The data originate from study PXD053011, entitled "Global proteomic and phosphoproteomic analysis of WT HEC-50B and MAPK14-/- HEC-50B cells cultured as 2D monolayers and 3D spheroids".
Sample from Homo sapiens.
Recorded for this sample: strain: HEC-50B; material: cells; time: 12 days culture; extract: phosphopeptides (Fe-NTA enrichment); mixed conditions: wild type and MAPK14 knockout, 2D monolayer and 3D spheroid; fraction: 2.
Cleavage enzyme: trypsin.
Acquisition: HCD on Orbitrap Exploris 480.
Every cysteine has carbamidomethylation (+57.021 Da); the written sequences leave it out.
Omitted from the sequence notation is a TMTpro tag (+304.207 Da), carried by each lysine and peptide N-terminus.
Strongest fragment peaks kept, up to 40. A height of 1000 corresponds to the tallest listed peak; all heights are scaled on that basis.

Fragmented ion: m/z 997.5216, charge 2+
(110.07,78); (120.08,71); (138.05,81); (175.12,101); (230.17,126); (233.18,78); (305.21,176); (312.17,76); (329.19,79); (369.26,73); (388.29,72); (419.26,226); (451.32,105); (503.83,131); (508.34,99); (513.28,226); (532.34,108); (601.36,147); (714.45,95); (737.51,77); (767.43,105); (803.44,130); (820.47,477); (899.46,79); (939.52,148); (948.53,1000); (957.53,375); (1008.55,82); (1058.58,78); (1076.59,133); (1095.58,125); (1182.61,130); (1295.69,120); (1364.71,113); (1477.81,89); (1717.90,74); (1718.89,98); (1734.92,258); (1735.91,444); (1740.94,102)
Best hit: NLS(ph)LSSSTPPLPSPGR 99%
PTMs: phosphorylation on S3 | Chemical formula: C77[13C]7H142N21[15N]2O30P | Calculated mass: 1993.0206 Da | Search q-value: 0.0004 | Protein: WAS/WASL-interacting protein family member 1 (WIPF1, O43516) | Organism: Homo sapiens | Observed mass: 1993.029 Da | Order not fixed by the main ion series: S7-T8, P9-L11, P12-S13, P14-G15
Matched peaks: 175.12: y1, 305.21: whole tag, 312.17: y3-17, 329.19: y3, 419.26: b1, 513.28: y5, 532.34: b2, 601.36: b3-98, 714.45: b4-98, 803.44: y8-17, 820.47: y8, 899.46: b5, 948.53: p-98(2+), 1008.55: y10, 1076.59: b8-98, 1095.58: y11, 1182.61: y12, 1295.69: y13, 1364.71: y14-98, 1477.81: y15-98